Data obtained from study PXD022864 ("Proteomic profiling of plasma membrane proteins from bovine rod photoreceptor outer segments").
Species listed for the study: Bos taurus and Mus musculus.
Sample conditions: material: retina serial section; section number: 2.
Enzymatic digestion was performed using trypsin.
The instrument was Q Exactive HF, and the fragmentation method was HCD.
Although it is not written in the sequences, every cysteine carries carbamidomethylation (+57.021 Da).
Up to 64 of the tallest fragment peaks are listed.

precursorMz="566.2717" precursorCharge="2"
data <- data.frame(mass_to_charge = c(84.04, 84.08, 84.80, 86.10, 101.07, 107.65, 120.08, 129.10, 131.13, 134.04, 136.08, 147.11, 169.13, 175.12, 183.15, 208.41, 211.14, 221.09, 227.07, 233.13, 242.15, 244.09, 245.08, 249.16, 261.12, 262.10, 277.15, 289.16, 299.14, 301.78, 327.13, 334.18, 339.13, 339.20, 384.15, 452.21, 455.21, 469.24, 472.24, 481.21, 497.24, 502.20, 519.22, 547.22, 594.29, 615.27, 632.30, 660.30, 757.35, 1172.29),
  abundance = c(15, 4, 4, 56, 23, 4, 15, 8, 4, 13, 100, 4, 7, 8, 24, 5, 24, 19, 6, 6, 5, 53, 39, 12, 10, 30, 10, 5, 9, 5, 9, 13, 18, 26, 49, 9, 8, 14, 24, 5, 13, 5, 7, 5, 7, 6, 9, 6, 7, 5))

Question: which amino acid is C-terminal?
Residue: aspartate (D).

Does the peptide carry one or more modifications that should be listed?
Nope.

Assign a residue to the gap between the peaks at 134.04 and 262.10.
Gap 128.06: glutamine (Q), residue mass 128.06.

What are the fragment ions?
m/z 134.04: y1 +D
m/z 262.10: y2 +Q
m/z 472.24: y4 +PL
m/z 221.09: b2 +YG
m/z 384.15: b3 +Y
m/z 497.24: b4 +I
m/z 660.30: b5 +Y
m/z 757.35: b6 +P
m/z 244.09: y2-H2O
m/z 245.08: y2-NH3
m/z 455.21: y4-NH3
m/z 469.24: a4
m/z 632.30: a5
m/z 183.15: PL-CO internal
m/z 211.14: PL internal
m/z 233.13: YP-CO internal
m/z 242.15: LQ internal
m/z 249.16: YI-CO internal
m/z 261.12: YP internal
m/z 277.15: YI internal
m/z 334.18: GYI internal
m/z 339.20: PLQ internal
m/z 84.04: imm Q-NH3
m/z 86.10: imm L/I
m/z 101.07: imm Q
m/z 136.08: imm Y

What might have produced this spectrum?
YGYIYPLQD (99%)

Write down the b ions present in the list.
b2, b3, b4, b5 and b6.

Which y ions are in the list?
y1, y2 and y4.

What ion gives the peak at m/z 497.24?
m/z 497.24 represents b4, namely the first 4 residues (YGYI), charge 1+.

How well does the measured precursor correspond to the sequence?
Computed m/z 566.2715, giving +0.4 ppm error.